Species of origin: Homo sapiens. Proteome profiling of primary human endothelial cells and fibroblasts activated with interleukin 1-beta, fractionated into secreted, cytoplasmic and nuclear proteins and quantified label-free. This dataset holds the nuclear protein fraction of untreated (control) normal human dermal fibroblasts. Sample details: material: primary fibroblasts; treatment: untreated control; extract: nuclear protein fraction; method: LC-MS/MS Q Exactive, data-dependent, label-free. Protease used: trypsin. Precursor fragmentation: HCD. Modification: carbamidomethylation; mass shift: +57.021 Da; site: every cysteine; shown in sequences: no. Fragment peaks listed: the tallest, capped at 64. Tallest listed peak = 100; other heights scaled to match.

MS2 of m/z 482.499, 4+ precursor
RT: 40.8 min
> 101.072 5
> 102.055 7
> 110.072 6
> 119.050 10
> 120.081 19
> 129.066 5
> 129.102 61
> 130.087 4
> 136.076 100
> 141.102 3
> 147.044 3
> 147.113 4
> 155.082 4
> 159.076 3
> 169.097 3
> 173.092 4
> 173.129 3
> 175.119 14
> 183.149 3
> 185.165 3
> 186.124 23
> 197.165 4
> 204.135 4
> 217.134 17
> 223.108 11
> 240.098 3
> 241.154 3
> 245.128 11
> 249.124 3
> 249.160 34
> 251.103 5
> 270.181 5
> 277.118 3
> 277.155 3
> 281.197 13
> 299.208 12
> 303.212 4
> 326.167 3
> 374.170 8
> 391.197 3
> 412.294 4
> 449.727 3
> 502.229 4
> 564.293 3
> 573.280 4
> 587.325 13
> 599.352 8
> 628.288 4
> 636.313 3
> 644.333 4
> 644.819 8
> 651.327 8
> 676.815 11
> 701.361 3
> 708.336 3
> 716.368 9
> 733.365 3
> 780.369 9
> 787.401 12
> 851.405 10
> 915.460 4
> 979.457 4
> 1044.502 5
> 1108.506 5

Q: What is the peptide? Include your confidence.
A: YIGKLPFEQAESNM[Oxidation]KR
Conf.: 0.99

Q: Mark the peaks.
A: imm. Q 101.072, imm. E 102.055, imm. F 120.081, imm. Y 136.076, y1 175.119, int GK 186.124, int PF-28 217.134, int PF 245.128, int FE-28 249.124, a2 249.160, int FE 277.118, b2 277.155, int IGK 299.208, y2 303.212, y5^2+ 326.167, int PFE 374.170, int IGKL 412.294, int PFEQ 502.229, y4 564.293, y5-64 587.325, y10^2+ 628.288, y11-64^2+ 644.819, y5 651.327, y11^2+ 676.815, y12-64^2+ 701.361, y6-64 716.368, y12^2+ 733.365, y6 780.369, y7 851.405, y8-64 915.460, y8 979.457, y9-64 1044.502, y9 1108.506

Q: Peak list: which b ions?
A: b2.

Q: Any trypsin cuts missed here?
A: n = 2; after K4 and K15.

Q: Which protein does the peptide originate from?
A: Vacuolar protein sorting-associated protein 11 homolog (VPS11, Q9H270), residues 532 to 547.